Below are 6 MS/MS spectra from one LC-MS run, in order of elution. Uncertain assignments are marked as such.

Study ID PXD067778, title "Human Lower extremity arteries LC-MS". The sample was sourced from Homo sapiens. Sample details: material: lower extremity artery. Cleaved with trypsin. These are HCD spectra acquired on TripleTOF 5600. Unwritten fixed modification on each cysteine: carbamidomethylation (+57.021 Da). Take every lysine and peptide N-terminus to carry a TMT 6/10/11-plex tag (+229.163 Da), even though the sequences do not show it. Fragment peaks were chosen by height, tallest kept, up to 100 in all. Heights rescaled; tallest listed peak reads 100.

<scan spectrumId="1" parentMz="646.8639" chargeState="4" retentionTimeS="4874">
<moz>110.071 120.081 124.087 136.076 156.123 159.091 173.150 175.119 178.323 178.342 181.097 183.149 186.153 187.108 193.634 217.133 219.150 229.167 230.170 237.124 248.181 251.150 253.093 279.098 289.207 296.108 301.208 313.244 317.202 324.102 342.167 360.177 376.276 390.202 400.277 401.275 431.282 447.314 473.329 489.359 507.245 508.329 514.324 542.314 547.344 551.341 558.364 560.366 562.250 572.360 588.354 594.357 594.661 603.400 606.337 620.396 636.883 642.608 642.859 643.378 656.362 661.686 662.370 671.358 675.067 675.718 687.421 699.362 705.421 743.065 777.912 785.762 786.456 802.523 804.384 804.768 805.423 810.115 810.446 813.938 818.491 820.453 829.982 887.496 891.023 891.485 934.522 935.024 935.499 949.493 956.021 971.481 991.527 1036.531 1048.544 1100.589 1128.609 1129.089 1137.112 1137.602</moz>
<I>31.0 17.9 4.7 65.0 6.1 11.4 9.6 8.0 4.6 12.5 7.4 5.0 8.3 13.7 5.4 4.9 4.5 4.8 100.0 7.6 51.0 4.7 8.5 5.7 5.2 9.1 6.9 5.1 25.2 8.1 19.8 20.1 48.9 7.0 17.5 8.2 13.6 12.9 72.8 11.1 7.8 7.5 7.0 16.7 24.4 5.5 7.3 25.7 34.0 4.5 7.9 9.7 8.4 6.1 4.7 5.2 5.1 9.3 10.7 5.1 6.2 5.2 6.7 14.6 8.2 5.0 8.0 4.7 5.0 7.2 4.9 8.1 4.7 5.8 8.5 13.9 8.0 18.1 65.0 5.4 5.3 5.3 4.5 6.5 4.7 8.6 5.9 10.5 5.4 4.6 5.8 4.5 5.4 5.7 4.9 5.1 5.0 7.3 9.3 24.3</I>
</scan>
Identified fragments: no ion series assigned
Call: no confident match
Measured neutral mass: 2583.426 Da

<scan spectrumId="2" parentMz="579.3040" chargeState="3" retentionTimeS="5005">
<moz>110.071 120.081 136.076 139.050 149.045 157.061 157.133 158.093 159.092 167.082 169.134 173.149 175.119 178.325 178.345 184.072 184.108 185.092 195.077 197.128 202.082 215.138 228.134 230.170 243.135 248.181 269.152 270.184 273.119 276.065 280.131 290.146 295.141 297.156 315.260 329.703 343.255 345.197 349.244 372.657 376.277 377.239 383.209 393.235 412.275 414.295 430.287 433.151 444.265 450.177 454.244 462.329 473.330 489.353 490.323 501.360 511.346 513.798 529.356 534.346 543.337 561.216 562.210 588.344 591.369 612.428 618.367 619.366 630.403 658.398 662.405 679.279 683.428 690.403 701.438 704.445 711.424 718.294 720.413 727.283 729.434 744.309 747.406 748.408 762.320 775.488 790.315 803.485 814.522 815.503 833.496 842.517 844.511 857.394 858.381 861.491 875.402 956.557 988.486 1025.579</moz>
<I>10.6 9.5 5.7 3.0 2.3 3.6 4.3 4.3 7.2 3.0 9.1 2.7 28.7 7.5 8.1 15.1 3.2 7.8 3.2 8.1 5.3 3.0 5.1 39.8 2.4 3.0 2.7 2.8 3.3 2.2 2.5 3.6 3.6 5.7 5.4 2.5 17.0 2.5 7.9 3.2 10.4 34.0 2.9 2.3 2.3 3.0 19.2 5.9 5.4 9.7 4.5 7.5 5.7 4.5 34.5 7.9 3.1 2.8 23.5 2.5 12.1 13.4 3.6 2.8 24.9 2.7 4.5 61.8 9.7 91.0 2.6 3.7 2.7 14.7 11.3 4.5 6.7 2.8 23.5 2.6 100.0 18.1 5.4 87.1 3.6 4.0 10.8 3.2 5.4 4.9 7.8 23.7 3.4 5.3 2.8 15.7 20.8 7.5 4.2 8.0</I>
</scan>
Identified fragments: 175.119 (y1 +R) | 290.146 (y2 +D) | 450.177 (y3 +C) | 679.279 (y5 +TQ) | 762.320 (y6 +T(-18.01)) | 875.402 (y7 +L) | 988.486 (y8 +L) | 377.239 (b1 +F) | 490.323 (b2 +L) | 619.366 (b3 +E) | 748.408 (b4 +E) | 861.491 (b5 +L) | 158.093 (y1-17) | 273.119 (y2-17) | 433.151 (y3-17) | 744.309 (y6-18) | 372.657 (y6-18^2) | 857.394 (y7-18) | 858.381 (y7-17) | 956.557 (b6-18) | 349.244 (a1) | 462.329 (a2) | 591.369 (a3) | 720.413 (a4) | 833.496 (a5) | 120.081 (imm(F)) | 230.170 (cleaved tag)
Call: FLEELLT(-18.01)TQCDR
Conf.: 0.80
Also possible: FLEELLTT(-18.01)QCDR (0.10)
Positional isomers that this scan does not fully resolve.
Measured neutral mass: 1734.890 Da

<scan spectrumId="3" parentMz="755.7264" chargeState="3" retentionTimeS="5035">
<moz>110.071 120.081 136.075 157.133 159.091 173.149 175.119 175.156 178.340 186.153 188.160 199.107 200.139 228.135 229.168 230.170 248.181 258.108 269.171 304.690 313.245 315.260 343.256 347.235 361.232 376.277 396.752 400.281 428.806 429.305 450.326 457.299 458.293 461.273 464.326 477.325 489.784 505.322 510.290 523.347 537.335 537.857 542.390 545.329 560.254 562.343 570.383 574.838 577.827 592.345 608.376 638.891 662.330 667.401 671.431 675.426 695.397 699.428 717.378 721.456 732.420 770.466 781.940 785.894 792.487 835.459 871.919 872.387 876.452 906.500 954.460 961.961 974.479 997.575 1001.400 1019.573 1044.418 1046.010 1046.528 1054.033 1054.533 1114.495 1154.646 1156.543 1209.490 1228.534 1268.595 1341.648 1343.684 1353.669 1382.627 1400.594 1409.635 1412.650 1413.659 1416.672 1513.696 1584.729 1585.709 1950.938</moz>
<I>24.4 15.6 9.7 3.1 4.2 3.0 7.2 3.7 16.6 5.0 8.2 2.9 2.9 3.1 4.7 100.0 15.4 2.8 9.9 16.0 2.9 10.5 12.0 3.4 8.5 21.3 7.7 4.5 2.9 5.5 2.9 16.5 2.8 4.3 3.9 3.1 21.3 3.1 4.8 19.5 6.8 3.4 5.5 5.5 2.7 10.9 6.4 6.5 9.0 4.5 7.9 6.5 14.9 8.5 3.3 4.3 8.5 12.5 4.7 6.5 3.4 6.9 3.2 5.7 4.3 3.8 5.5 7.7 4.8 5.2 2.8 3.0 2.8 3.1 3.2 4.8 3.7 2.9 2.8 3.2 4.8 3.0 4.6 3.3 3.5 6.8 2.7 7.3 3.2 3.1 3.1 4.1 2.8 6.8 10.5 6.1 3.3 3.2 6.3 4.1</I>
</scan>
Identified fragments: 376.277 (y1 +K) | 523.347 (y2 +F) | 695.397 (y4 +GD) | 974.479 (y7 +AAD(+21.98)) | 1268.595 (y9 +YM) | 1382.627 (y10 +N) | 961.961 (y15^2) | 343.256 (b1 +L) | 457.299 (b2 +N) | 570.383 (b3 +L) | 699.428 (b4 +E) | 770.466 (b5 +A) | 315.260 (a1) | 429.305 (a2) | 542.390 (a3) | 671.431 (a4) | 120.081 (imm(F)) | 136.075 (imm(Y)) | 230.170 (cleaved tag)
Call: LNLEAINYMAADGDFK, carrying a sodium ion in place of a proton (+21.982 Da) at an undetermined site
Conf.: 0.90
Measured neutral mass: 2264.157 Da

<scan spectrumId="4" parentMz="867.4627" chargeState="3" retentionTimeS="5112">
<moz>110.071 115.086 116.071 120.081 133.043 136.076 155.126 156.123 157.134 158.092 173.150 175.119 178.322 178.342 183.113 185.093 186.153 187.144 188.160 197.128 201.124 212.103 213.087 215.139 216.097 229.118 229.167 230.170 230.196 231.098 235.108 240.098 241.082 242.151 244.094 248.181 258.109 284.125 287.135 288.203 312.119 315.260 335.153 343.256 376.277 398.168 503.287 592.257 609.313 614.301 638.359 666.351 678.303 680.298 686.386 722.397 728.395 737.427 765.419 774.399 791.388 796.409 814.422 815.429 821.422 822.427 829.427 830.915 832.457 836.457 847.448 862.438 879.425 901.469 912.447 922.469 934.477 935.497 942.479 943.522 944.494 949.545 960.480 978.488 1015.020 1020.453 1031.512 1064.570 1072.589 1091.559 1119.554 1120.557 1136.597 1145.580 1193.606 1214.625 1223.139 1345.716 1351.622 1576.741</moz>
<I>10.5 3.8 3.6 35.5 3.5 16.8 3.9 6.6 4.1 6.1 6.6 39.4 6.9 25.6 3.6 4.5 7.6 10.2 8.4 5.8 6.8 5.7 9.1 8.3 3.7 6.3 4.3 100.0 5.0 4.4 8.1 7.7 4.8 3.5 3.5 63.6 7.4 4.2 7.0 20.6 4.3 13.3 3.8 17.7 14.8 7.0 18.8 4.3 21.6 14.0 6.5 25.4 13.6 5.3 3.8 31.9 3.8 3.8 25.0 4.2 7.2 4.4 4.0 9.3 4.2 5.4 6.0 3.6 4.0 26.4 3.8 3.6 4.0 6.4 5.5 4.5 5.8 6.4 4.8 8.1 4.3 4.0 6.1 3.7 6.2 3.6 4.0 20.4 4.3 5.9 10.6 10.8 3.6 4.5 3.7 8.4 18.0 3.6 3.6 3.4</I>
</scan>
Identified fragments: 175.119 (y1 +R) | 288.203 (y2 +I) | 1072.589 (y8) | 343.256 (b1 +L) | 822.427 (b5) | 829.427 (b10^2) | 922.469 (b11^2 +W) | 158.092 (y1-17) | 1120.557 (y16-18^2) | 315.260 (a1) | 136.076 (imm(Y)) | 230.170 (cleaved tag)
Call: LEQAEKGYEEWLLNEIR plus a sodium ion in place of a proton (+21.982 Da), site not determined
Conf.: 0.40
Measured neutral mass: 2599.366 Da

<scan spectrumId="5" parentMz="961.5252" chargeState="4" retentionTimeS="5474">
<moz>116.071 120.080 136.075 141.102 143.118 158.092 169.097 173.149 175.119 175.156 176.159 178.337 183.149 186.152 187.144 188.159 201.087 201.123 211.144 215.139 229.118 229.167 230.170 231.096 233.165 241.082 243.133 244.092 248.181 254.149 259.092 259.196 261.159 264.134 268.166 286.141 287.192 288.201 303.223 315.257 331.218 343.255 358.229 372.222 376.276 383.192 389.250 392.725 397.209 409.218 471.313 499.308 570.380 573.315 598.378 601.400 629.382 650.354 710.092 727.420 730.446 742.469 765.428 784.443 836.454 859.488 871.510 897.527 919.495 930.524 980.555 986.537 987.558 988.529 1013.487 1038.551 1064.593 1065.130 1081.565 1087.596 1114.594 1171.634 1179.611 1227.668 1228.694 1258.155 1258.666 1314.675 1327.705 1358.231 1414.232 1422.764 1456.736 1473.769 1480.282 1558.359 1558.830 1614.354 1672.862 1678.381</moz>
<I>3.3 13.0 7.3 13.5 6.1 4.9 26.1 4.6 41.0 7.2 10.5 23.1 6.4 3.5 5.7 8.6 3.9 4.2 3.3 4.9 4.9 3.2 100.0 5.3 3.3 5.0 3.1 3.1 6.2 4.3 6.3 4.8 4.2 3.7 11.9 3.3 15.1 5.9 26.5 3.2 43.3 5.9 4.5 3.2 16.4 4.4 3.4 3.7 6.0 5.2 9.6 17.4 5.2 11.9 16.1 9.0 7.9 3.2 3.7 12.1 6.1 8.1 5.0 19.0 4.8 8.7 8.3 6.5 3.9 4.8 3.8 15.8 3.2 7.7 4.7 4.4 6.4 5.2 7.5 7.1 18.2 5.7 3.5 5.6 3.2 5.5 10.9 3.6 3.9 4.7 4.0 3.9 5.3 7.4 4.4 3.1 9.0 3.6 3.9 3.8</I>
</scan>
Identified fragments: 175.119 (y1 +R) | 288.201 (y2 +L) | 389.250 (y3 +T) | 601.400 (y5 +IV) | 730.446 (y6 +E) | 859.488 (y7 +E) | 988.529 (y8 +E) | 1087.596 (y9 +V) | 710.092 (y16^3) | 1358.231 (y21^2) | 1422.764 (y22^2 +E) | 331.218 (b1 +T) | 499.308 (b3 +PA) | 598.378 (b4 +V) | 727.420 (b5 +E) | 784.443 (b6 +G) | 897.527 (b7 +L) | 1327.705 (b11) | 1456.736 (b12 +E) | 158.092 (y1-17) | 372.222 (y3-17) | 1414.232 (y22-17^2) | 1614.354 (y26-17^2) | 980.555 (b8-18) | 303.223 (a1) | 471.313 (a3) | 570.380 (a4) | 268.166 (internal PAV) | 286.141 (internal VEG) | 397.209 (internal PAVE) | 230.170 (cleaved tag)
Call: TPAVEGLTEAEEEELRAELTKVEEEIVTLR picked at isotope +1
Conf.: 0.90
Modified residues: only the fixed ones
Bond coverage: 19 of 29
Measured neutral mass: 3842.072 Da (M+1 peak)

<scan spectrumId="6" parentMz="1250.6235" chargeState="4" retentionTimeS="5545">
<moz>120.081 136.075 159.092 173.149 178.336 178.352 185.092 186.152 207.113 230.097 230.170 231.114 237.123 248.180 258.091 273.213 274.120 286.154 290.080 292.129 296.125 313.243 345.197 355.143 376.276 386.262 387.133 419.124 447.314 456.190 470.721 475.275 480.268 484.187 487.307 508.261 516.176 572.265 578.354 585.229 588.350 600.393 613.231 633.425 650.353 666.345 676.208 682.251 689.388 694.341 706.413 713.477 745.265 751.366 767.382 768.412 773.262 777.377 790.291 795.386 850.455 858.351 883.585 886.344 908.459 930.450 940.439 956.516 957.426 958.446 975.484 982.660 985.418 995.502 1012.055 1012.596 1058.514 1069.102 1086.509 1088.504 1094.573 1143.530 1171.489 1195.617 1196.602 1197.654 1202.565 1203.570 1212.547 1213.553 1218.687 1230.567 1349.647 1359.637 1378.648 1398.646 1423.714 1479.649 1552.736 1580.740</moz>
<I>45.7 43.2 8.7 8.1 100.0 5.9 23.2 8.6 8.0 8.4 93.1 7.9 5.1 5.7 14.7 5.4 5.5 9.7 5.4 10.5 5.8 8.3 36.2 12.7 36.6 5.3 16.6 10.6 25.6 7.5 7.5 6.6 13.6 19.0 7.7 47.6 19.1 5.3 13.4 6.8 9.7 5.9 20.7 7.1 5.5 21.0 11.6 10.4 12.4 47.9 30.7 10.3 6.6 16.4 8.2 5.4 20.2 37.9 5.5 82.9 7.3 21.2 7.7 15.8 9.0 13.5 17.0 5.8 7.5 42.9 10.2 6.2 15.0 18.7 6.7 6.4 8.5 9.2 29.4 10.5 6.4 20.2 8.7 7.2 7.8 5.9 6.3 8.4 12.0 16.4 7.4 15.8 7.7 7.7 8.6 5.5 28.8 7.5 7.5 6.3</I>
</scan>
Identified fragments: 376.276 (y1 +K) | 447.314 (y2 +A) | 578.354 (y3 +M) | 706.413 (y4 +Q) | 995.502 (y7 +SSD) | 1094.573 (y8 +V) | 1195.617 (y9 +T) | 1423.714 (y11 +PM) | 1012.055 (y14^2 +LKE) | 345.197 (b1 +D) | 508.261 (b2 +Y) | 694.341 (b3 +W) | 795.386 (b4 +T) | 958.446 (b5 +Y) | 1086.509 (b6 +Q) | 1143.530 (b7 +G) | 1230.567 (b8 +S) | 689.388 (y4-17) | 777.377 (b4-18) | 940.439 (b5-18) | 1212.547 (b8-18) | 480.268 (a2) | 666.345 (a3) | 930.450 (a5) | 1058.514 (a6) | 1202.565 (a8) | 230.097 (internal PC-28) | 258.091 (internal PC) | 274.120 (internal CI) | 286.154 (internal VW) | 290.080 (internal CE) | 292.129 (internal YQ) | 355.143 (internal PPC) | 387.133 (internal PCE) | 419.124 (internal CEE) | 456.190 (internal TPPC) | 484.187 (internal PPCE) | 487.307 (internal KE) | 516.176 (internal PCEE) | 600.393 (internal LKE) | 613.231 (internal PPCEE) | 676.208 (internal PCEEC) | 713.477 (internal LLKE) | 773.262 (internal PPCEEC) | 120.081 (imm(F)) | 136.075 (imm(Y)) | 159.092 (imm(W)) | 230.170 (cleaved tag) | 1203.570 (a8 13C) | 1213.553 (b8-18 13C)
Call: DYWTYQGSFTTPPCEECIVWLLLKEPMTVSSDQMAK picked at isotope +1
Conf.: 0.99
Modified residues: only the fixed ones
Bond coverage: 17 of 35
Measured neutral mass: 4998.465 Da (M+1 peak)